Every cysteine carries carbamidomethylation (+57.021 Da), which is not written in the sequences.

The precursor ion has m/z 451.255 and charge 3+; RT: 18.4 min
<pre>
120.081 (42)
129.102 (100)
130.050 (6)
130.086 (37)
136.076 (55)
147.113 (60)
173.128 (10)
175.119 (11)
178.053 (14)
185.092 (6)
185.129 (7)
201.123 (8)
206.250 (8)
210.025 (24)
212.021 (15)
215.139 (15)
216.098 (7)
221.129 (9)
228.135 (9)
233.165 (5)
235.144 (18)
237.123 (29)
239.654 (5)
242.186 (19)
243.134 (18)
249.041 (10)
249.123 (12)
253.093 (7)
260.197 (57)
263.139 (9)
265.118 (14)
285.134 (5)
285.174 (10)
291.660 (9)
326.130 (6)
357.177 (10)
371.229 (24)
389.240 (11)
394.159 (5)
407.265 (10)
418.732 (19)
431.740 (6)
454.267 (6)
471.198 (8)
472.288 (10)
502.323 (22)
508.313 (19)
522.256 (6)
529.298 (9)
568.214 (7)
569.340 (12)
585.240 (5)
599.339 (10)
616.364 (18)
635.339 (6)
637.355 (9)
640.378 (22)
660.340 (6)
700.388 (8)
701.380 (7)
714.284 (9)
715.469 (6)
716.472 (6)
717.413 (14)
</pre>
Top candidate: LKTYETNLEIK - firm
Theoretical neutral mass: 1350.7395 Da; Bonds covered: 7 of 10; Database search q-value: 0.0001; Organism: Homo sapiens; Precursor neutral mass: 1350.743 Da
Annotation: {"y(1)": 147.11, "y(2)": 260.20, "y(3)": 389.24, "y(4)": 502.32, "y(5)": 616.36, "y(6)": 717.41, "b(2)": 242.19, "b(5)": 635.34, "y(1)-H2O": 129.10, "y(1)-NH3": 130.09, "y(3)-H2O": 371.23, "y(5)-NH3": 599.34, "y(6)-NH3": 700.39, "internal-NLE": 357.18, "internal-TYE": 394.16, "internal-KTYE": 522.26, "immonium Y": 136.08}

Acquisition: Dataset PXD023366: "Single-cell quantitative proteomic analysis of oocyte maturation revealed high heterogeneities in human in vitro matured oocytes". Biological source: Homo sapiens. Sample details: material: oocyte (single cell); time: germinal vesicle stage; treatment: none (immature). Proteolysis: trypsin. These are HCD spectra acquired on Q Exactive HF.